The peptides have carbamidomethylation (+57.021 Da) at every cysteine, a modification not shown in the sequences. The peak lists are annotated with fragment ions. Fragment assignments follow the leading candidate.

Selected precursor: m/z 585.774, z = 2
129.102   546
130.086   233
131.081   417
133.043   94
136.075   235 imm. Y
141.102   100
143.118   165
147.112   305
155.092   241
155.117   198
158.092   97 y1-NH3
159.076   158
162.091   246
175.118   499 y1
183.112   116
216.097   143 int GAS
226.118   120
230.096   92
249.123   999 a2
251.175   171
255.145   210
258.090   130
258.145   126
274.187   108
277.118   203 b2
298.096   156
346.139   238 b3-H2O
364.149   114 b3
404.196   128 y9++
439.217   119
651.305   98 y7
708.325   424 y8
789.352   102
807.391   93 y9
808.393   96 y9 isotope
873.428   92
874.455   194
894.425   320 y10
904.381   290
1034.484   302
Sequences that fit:
- [Delta:H(2)C(2)]-SYSVGASGSSSR: speculative, 35%
Neutral mass: 1169.533 Da

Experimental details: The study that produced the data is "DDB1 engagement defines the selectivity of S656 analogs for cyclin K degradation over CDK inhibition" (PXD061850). The sample derives from Homo sapiens. Sample conditions: strain: OCI-AML5; material: cells. enzyme=trypsin. Mass spectrometer Q Exactive HF, fragmentation HCD.